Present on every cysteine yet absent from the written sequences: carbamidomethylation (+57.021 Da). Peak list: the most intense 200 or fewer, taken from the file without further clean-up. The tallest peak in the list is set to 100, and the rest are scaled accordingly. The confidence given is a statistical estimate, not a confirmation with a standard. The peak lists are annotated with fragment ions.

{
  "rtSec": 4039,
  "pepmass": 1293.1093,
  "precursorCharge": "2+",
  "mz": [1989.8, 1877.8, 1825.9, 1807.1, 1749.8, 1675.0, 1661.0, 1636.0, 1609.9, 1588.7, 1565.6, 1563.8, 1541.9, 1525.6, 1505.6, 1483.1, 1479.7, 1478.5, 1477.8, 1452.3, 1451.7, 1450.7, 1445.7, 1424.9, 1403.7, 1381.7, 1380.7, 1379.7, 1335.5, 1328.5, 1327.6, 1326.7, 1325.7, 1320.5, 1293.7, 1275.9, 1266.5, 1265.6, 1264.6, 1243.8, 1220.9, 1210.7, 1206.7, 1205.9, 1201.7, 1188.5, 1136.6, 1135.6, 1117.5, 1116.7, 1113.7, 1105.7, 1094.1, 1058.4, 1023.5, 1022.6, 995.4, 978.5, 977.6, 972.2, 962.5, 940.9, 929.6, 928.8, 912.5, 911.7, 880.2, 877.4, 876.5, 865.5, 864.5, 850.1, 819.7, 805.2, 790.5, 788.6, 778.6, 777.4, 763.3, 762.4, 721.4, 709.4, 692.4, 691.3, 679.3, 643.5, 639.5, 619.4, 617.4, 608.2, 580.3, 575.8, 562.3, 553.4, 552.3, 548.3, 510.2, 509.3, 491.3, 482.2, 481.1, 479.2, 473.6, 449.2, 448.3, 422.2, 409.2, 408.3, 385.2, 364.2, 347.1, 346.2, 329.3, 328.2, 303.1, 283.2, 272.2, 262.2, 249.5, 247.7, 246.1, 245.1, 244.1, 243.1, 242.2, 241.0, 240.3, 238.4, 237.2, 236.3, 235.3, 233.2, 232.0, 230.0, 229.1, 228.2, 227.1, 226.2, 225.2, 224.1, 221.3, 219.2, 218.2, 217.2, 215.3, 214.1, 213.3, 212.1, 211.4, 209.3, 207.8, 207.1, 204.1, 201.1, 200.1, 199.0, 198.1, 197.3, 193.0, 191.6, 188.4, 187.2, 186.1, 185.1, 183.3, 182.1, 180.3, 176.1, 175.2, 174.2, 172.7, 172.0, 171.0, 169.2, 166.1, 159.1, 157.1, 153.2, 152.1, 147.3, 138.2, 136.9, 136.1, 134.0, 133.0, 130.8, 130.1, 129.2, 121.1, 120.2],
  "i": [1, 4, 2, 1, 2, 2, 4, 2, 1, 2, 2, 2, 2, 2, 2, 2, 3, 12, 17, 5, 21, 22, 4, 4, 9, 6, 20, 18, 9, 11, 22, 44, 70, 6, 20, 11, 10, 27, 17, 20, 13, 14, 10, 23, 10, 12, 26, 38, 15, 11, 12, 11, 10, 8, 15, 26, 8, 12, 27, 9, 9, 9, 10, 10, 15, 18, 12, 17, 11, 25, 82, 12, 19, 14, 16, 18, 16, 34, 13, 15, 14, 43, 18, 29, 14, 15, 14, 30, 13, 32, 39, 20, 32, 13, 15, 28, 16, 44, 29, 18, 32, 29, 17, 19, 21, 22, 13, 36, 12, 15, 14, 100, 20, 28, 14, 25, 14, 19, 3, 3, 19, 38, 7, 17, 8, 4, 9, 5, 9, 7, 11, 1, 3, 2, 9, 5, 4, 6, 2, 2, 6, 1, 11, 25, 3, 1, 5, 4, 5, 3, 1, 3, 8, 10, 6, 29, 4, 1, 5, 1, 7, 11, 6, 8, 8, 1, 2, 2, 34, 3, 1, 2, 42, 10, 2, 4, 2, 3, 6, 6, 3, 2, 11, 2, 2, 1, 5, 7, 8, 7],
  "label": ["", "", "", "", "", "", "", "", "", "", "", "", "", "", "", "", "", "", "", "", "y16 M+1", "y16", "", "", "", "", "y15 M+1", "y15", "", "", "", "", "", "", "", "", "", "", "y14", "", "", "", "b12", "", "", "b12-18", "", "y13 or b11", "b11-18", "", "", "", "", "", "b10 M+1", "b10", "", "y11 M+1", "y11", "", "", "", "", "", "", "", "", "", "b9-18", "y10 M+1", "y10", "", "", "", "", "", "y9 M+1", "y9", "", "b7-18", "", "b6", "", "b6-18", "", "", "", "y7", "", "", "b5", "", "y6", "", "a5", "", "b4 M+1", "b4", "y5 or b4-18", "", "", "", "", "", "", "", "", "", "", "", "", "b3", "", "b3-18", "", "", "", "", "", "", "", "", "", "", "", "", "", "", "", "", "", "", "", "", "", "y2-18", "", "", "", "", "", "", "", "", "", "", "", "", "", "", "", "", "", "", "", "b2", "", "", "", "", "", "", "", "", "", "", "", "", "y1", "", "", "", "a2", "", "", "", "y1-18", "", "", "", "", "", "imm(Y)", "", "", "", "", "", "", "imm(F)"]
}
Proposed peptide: TPFYAEAGGQIADEGTISGTGASGTAR [0.99]
PTMs: none; Molecular formula: C109H169N31O42; Precursor mass error: -0.0 ppm; Backbone bonds with an ion: 15 of 26; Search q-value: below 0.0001; Precursor neutral mass: 2584.204 Da; Stretches of unproven order: T1-P2, A7-Q10, E14-T16, G19-T20, A22-A26

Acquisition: Sample: Mycolicibacterium smegmatis. Sample details: material: whole cells; medium: Middlebrook 7H9; time: mid-exponential phase (OD600 0.8); genotype: wild type. Digestion enzyme: trypsin. Note that the instrument was Orbitrap Fusion. Fragments were measured at unit resolution, so match them within 0.5 m/z.